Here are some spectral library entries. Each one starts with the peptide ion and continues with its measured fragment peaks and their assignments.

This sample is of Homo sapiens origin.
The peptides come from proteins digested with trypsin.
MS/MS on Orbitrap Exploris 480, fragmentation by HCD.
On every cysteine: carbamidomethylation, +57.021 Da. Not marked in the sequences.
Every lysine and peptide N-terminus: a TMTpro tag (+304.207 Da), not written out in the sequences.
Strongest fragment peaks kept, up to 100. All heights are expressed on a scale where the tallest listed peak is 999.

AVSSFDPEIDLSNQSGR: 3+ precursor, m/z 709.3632
<peaks>
110.071 108
115.087 108
116.071 102
120.081 966 "imm. F"
136.062 69
136.076 526
152.057 115
158.092 91 "y1-NH3"
175.119 241 "y1"
183.149 60
185.092 105 "int(DP-CO)"
198.124 60
199.108 580 "int(PE-CO)"
201.123 149 "int(LS)"
207.113 109 "int(SF-CO)"
213.087 177 "int(DP)"
215.139 68
226.118 166
227.102 997 "int(PE)"
229.118 88 "int(ID)"
230.170 351
232.140 87 "y2"
235.108 61 "int(SF)"
263.102 160 "int(FD)"
283.140 159
287.135 69
294.181 101
299.698 62
305.214 243 "whole tag"
310.139 178
310.208 63
312.191 82
319.172 143 "y3"
338.719 77
340.186 74 "int(PEI)"
342.129 144 "int(DPE)"
348.256 93 "a1"
350.134 83 "int(SFD)"
376.251 604 "b1"
388.287 80
390.303 75
418.298 300
420.241 63
447.231 107 "y4"
447.325 82 "a2"
451.320 355
455.213 256 "int(DPEI)"
475.225 69
475.320 515 "b2"
501.335 79
519.346 519
522.357 229
531.382 57
532.342 93
536.327 79
544.247 70 "y5-NH3"
544.341 143 "b3-H2O"
561.273 226 "y5"
562.352 340 "b3"
588.367 61
619.409 254
621.387 57 "a4"
622.319 65
623.321 66
631.280 60 "y6-NH3"
631.373 342 "b4-H2O"
648.306 675 "y6"
649.383 479 "b4"
659.441 62
676.431 168
689.357 148
690.448 61
692.397 84
729.483 184
750.377 182
751.380 234
761.389 647 "y7"
768.457 86 "a5"
774.467 87
778.442 84 "b5-H2O"
796.452 137 "b5"
802.442 159
812.520 197
830.530 206
846.536 142
859.391 78 "y8-NH3"
863.461 119
864.464 212
865.464 234
876.416 882 "y8"
893.467 72 "b6-H2O"
911.478 999 "b6"
975.584 75
989.500 478 "y9"
993.594 88
1071.648 133
1100.532 96 "y10-H2O"
1118.543 203 "y10"
1137.576 104 "b8"
1215.596 288 "y11"
</peaks>
Conf.: 99%

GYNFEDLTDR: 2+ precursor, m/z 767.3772
<peaks>
110.071 50
112.087 107 "imm. R-NH3"
113.071 21
115.087 49
116.071 87
120.081 162 "imm. F"
136.062 23
136.076 84 "imm. Y"
152.057 18
153.183 34
153.295 25
157.108 34 "y1-H2O"
158.056 24
158.092 134 "y1-NH3"
173.129 27
173.150 30
175.119 999 "y1"
201.123 65 "int(DL-CO)"
212.139 30
215.139 19 "int(LT)"
217.082 40 "int(TD)"
229.118 18 "int(DL)"
230.113 17
230.170 190
245.077 24 "int(ED)"
255.108 25
255.145 78
262.119 35 "int(NF)"
272.171 18
273.119 111 "y2-NH3"
277.118 27 "int(FE)"
278.113 37 "int(YN)"
290.146 71 "y2"
296.172 51
305.215 70 "whole tag"
312.156 20 "int(DLT-H2O)"
330.166 22 "int(DLT)"
335.135 19
356.156 21
362.236 115 "b1"
374.167 82 "y3-NH3"
388.288 17
391.194 70 "y3"
392.145 48 "int(FED)"
439.205 17 "y7-H2O^2+"
451.320 40
460.251 50
466.196 17
467.199 32
486.267 44 "y4-H2O"
487.249 43 "y4-NH3"
497.304 40 "a2"
504.278 818 "y4"
506.187 40 "int(NFED)"
513.315 36
514.263 17
525.299 85 "b2"
584.267 19
601.295 22 "y5-H2O"
602.277 50 "y5-NH3"
611.345 23 "a3"
614.266 32
619.305 190 "y5"
639.342 210 "b3"
724.447 98
748.347 34 "y6"
750.334 26
750.424 37
758.418 43 "a4"
760.336 31
786.410 85 "b4"
875.363 53
895.415 57 "y7"
915.454 51 "b5"
992.432 54 "y8-NH3"
1009.459 45 "y8"
1030.480 227 "b6"
1172.523 40 "y9"
1202.509 18
1203.518 38
1204.522 62
1222.537 19
1229.545 35
1286.564 39
1304.588 82
1317.592 27
1333.601 22
1334.609 54
1343.591 18
1344.589 23
1358.604 34
1359.609 83
1360.610 128
1361.611 219
1376.625 284
1377.629 423
1378.633 827
1405.626 24
1406.625 36
1407.632 46
</peaks>
Conf.: 99%

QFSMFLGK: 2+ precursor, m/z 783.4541
<peaks>
110.071 190
116.071 27
120.081 189 "imm. F"
136.062 33
136.076 156
145.061 31
152.057 69
156.077 127
159.091 29
167.125 35
173.149 100
175.119 102
183.113 33
187.071 79
197.128 56
201.123 54
204.110 32
219.079 29 "int(SM)"
229.118 44
230.170 860
230.180 30
235.119 109
243.134 91
248.194 124
253.130 80
274.103 59
279.178 45
296.204 33
304.230 39
305.214 449 "whole tag"
322.240 92
323.225 35
348.137 63 "int(FSM-H2O)"
351.215 30
352.216 30
354.223 37
355.213 50
366.148 64 "int(FSM)"
376.251 44
388.288 98
389.724 45
398.729 38
401.180 34
405.278 284 "a1"
406.261 34
418.235 39
432.268 30
433.273 999 "b1"
451.320 328 "y1"
466.307 40
489.336 72
508.341 625 "y2"
552.346 182 "a2"
580.340 322 "b2"
588.404 29
596.336 164
608.331 28
613.378 42
614.373 33
618.378 44
621.425 353 "y3"
639.378 101 "a3"
649.362 94 "b3-H2O"
667.373 522 "b3"
709.419 189
725.382 31
757.403 37
768.494 252 "y4"
770.419 185 "a4"
780.401 125 "b4-H2O"
796.453 86
798.413 487 "b4"
832.441 87
853.476 77
899.534 94 "y5"
911.459 29
917.486 200 "a5"
935.465 53
945.482 414 "b5"
954.520 31
978.514 32
979.513 48
982.516 309
986.566 123 "y6"
1030.571 52 "a6"
1058.564 194 "b6"
1115.588 57 "b7"
1133.635 103 "y7"
1134.638 110 "y7 isotope"
1182.620 33
1224.641 50
1257.658 31
1261.691 65
1336.737 56
1392.763 40
1393.766 66
1408.771 133
1409.777 254
1410.781 403
1411.782 437
</peaks>
Conf.: 99%

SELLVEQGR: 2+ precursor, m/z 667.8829
<peaks>
110.071 86
112.087 42 "imm. R-NH3"
113.071 19
115.086 23
116.070 23
136.062 13
136.076 43
145.060 11
158.092 83 "y1-NH3"
159.076 13
172.071 11
172.108 19
173.149 13
175.119 200 "y1"
185.165 14
186.087 24
187.071 18
205.064 16
213.159 13
215.113 37 "y2-NH3"
227.175 11
229.118 18
230.170 114
232.140 53 "y2"
240.097 34
243.134 16
258.108 24
282.156 16
297.119 12
305.214 61 "whole tag"
325.161 25
326.146 34
330.166 15
342.187 15 "y3-H2O"
342.202 12 "int(LVE)"
343.171 38 "y3-NH3"
356.218 16 "int(ELL)"
357.176 14 "int(VEQ)"
360.199 274 "y3"
366.173 14
390.303 24
392.246 40 "b1"
394.170 11
404.282 25
418.298 72
437.178 12
443.249 12
451.261 16
451.319 142
472.214 19 "y4-NH3"
479.255 20
487.267 14
489.241 58 "y4"
489.333 12
493.293 12 "a2"
521.288 102 "b2"
547.341 65
564.344 27
564.402 40
574.326 14
588.309 47 "y5"
592.338 25
604.362 91
606.377 32 "a3"
621.389 23
634.372 193 "b3"
651.435 26
658.876 12 "precursor-H2O^2+"
663.414 13
684.366 17 "y6-NH3"
691.408 25
701.393 51 "y6"
704.424 26
719.460 27 "a4"
732.420 82
746.455 16
747.456 242 "b4"
751.395 12
814.477 120 "y7"
818.529 15 "a5"
820.449 14
846.524 73 "b5"
943.519 34 "y8"
975.568 53 "b6"
1030.550 38
1087.573 42
1105.595 80
1119.608 19
1144.604 14
1159.613 21
1160.610 70
1161.617 105
1162.617 214
1177.633 281
1178.636 391
1179.641 999
1205.629 21
1206.636 26
1207.634 40
1208.638 58
</peaks>
Conf.: 99%

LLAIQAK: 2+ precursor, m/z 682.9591
<peaks>
110.071 373
112.087 69
115.087 124
116.071 71
120.081 177
136.076 268
158.092 169
159.091 108
167.081 70
171.076 67
173.149 116
175.119 636
183.113 112
186.087 155
187.144 129
189.087 92
199.071 122
200.139 73
201.087 75
212.103 67
213.087 64
215.139 97
217.082 188
226.118 66
228.134 69
230.170 838
242.150 83
248.194 67
300.119 91
301.695 69
305.214 696 "whole tag"
315.129 99
323.225 66
338.182 167
358.172 65
375.198 97
388.287 171
390.303 416 "a1"
406.262 227
418.242 82
418.298 999 "b1"
434.257 119
446.235 179
451.320 559 "y1"
463.282 78
478.271 66
489.299 239
491.278 192
503.387 81 "a2"
506.307 97
507.309 717
522.357 412 "y2"
531.382 675 "b2"
559.320 272
574.424 75 "a3"
576.367 123
592.398 147
602.383 105
602.419 985 "b3"
604.362 278
608.321 107
620.394 611
633.388 195 "y3-NH3"
637.422 71
650.416 415 "y3"
670.336 280
687.509 98 "a4"
688.362 227
710.347 172
715.503 478 "b4"
720.403 71
720.456 80
747.449 104
748.452 662
759.399 218
763.500 219 "y4"
820.437 145
823.430 74
834.536 214 "y5"
843.561 281 "b5"
847.522 90
851.372 76
853.404 95
854.407 114
855.407 130
856.414 204
873.442 497
914.599 134 "b6"
947.621 189 "y6"
962.547 113
986.527 153
1037.522 65
1045.584 71
1087.574 132
1135.749 74
1202.600 143
1207.785 179
1208.789 235
1209.794 555
1301.668 65
</peaks>
Conf.: 99%